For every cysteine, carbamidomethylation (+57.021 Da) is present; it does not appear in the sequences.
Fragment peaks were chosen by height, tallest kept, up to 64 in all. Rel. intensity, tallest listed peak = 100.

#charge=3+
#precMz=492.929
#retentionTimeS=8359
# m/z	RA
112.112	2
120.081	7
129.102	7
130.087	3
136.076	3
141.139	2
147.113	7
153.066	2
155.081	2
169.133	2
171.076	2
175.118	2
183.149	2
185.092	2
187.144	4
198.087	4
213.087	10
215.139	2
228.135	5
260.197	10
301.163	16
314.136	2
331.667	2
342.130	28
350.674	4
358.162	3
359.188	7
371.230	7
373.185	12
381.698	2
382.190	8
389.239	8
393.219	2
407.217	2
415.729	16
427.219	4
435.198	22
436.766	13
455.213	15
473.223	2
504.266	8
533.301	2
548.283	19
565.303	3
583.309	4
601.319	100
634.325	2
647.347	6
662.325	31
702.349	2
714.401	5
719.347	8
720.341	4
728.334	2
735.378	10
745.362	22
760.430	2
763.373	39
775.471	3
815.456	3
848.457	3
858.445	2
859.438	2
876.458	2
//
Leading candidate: RYDLNTLPDELK (confident, 99%)
Mods: none | Calculated monoisotopic mass: 1475.7620 Da | Observed mass: 1475.765 Da | Stretches of unproven order: R1-D3
Ion assignments: 601.319: y5+, 763.373: b6+, 662.325: b5+, 342.130: PDE internal, 435.198: b3+, 745.362: b6-H2O+, 548.283: b4+, 301.163: y5++, 455.213: LPDE internal, 373.185: b6-H2O++, 213.087: PD internal, 735.378: a6+, 260.197: y2+, 504.266: y4+, 389.239: y3+, 382.190: b6++, 147.113: y1+, 129.102: y1-H2O+, 371.230: y3-H2O+, 714.401: y6+, 228.135: LN internal, 427.219: TLPD internal, 187.144: TL-CO internal, 583.309: y5-H2O+, 815.456: y7+, 136.076: Imm-Y, 130.087: y1-NH3+, 848.457: a7+, 358.162: DEL internal, 876.458: b7+, 331.667: b5++, 185.092: PD-CO internal, 859.438: b7-NH3+, 858.445: b7-H2O+, 215.139: TL internal

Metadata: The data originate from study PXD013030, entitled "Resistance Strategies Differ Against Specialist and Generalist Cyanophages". Sample conditions: organism: Synechococcus; treatment: cyanophage infection. Enzyme used for proteolysis: trypsin. Spectra were recorded on Q Exactive using HCD fragmentation.